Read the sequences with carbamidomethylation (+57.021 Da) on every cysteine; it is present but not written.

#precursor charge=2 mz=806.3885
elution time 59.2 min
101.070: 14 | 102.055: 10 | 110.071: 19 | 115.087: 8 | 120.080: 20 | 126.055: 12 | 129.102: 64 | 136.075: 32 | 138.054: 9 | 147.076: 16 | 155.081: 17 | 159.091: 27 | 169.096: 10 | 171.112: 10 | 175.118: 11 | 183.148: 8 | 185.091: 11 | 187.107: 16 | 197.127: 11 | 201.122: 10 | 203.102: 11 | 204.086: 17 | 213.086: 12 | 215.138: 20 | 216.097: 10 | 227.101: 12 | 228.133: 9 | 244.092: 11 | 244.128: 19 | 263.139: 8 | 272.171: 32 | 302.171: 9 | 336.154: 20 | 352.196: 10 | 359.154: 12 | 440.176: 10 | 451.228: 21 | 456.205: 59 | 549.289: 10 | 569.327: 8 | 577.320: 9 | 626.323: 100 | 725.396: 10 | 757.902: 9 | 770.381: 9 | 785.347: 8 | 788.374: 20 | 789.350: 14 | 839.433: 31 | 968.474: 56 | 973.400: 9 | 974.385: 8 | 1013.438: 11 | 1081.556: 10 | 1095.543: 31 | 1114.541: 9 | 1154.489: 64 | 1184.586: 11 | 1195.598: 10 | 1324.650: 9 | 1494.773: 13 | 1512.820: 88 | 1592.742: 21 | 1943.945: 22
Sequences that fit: {"WTENIENVPQEPR": 0.99}
Modified residues: none
Molecular formula: C70H106N20O24
Mass error: -4.0 ppm
Explained intensity: 26%
Bonds covered: 9 of 12
From protein: Synemin (Synm, Q70IV5)
Residues: 326-338
Order not shown by the fragments: W1-T2, P9-E11
Peak identities: y5 = 626.323, y8 = 968.474, y2 = 272.171, y7 = 839.433, Imm-W = 159.091, Imm-Q = 101.070, y1 = 175.118, y6 = 725.396, y10 = 1195.598, y9 = 1081.556, Imm-E = 102.055, y11 = 1324.650

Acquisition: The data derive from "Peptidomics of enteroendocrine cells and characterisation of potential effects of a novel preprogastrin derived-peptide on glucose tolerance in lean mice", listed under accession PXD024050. Organism(s): Mus musculus. FACS-sorted cells or tissue homogenised in 6 M guanidine HCl, 80% acetonitrile precipitation, HLB µElution SPE, reduction and alkylation; nano-flow LC-MS/MS on Q Exactive Plus, data-dependent acquisition, PEAKS identification. No enzymatic digestion preceded the measurement of these peptides.